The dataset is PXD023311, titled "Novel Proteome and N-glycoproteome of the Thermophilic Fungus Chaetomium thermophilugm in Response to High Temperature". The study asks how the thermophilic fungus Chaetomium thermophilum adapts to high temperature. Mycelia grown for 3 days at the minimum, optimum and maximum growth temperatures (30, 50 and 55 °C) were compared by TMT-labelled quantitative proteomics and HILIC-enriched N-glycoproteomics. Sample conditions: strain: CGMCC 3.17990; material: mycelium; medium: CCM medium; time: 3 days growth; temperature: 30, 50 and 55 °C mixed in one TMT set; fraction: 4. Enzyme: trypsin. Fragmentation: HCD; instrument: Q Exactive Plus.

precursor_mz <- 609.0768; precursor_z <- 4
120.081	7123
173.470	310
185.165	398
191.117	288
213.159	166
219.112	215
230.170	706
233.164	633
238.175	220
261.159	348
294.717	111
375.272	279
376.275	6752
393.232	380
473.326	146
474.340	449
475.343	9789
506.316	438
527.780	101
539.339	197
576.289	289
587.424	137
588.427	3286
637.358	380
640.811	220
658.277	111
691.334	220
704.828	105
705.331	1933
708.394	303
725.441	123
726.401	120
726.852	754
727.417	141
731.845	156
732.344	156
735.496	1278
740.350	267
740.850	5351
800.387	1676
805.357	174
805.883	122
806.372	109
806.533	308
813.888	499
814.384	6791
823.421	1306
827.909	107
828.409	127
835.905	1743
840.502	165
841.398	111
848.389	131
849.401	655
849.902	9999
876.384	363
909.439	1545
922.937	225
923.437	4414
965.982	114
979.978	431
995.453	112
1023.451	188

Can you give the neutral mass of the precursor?
Applying (m/z − 1.00728) × 4 yields 2432.278 Da.

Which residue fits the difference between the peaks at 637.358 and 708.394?
Gap of 71.036 observed, consistent with residue mass 71.037 for alanine (A).

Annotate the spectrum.
376.275 = y1; 475.343 = y2; 238.175 = y2 2+; 588.427 = y3; 294.717 = y3 2+; 735.496 = y4; 806.533 = y5; 393.232 = b1; 506.316 = b2; 637.358 = b3; 708.394 = b4; 823.421 = b5; 576.289 = b8 2+; 640.811 = b9 2+; 705.331 = b10 2+; 740.850 = b11 2+; 814.384 = b12 2+; 849.902 = b13 2+; 923.437 = b14 2+; 979.978 = b15 2+; 731.845 = b11-H2O 2+; 185.165 = int(LV-CO); 191.117 = int(AF-CO); 213.159 = int(LV); 219.112 = int(AF); 233.164 = int(FL-CO); 261.159 = int(FL); 120.081 = imm(F); 230.170 = cleaved tag; 732.344 = b11-H2O 2+ M+1

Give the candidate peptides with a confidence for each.
[TMT6plex]-YLMAN[Deamidated]GRDEEAFAFLVK[TMT6plex]
Assignment confidence: very high, 99%
Could also be: nothing close

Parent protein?
Lactose permease-like protein (CTHT_0055680, G0SC27, Chaetomium thermophilum), residues 253 to 269.

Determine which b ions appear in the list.
b1, b2, b3, b4, b5, b8, b9, b10, b11, b12, b13, b14 and b15.